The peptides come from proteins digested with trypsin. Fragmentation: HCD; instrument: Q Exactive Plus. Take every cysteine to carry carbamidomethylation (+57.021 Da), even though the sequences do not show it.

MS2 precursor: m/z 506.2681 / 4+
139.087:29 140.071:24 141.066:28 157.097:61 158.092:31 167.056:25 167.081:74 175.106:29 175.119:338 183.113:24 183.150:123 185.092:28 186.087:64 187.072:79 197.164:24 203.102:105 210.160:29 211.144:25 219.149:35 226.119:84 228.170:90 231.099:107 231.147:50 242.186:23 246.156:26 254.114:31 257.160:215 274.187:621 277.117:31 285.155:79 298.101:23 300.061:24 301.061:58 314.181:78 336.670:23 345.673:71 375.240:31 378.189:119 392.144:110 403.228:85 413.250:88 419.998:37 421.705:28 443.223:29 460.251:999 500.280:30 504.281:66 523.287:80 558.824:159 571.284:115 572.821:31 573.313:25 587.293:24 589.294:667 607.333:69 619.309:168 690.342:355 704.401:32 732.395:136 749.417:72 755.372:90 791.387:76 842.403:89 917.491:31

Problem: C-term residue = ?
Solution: Residue: arginine (R).

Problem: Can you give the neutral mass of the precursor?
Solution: Result 2021.043 Da; calc: (m/z − 1.00728) × 4.

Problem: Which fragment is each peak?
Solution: 175.119 is y1 +R, 274.187 is y2 +V, 403.228 is y3 +E, 460.251 is y4 +G, 589.294 is y5 +E, 690.342 is y6 +T, 345.673 is y6²⁺, 791.387 is y7 +T, 228.170 is b2 +KV, 375.240 is b3 +F, 504.281 is b4 +E, 619.309 is b5 +D, 732.395 is b6 +L, 523.287 is b10²⁺, 572.821 is b11²⁺ +V, 158.092 is y1-NH3, 257.160 is y2-NH3, 443.223 is y4-NH3, 571.284 is y5-H2O, 336.670 is y6-H2O²⁺, 210.160 is b2-H2O, 211.144 is b2-NH3, 607.333 is b12-H2O²⁺, 704.401 is a6, 157.097 is internal GV, 175.106 is internal TT-CO, 185.092 is internal TT-H2O, 186.087 is internal GAG, 187.072 is internal EG, 203.102 is internal TT, 231.099 is internal TE, 242.186 is internal LK, 277.117 is internal FE, 285.155 is internal GAGV, 314.181 is internal KGAG, 392.144 is internal FED

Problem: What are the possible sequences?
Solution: KVFEDLKGAGVSTTEGEVR
Match probability: 99%

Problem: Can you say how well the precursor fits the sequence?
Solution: The computed m/z is 506.2680; the error is therefore +0.2 ppm.

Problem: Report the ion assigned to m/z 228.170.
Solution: m/z 228.170 = b2; the first 2 residues (KV), charge 1+.

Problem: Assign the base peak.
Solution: The signal at m/z 460.251 corresponds to y4, namely the last 4 residues (GEVR), charge 1+.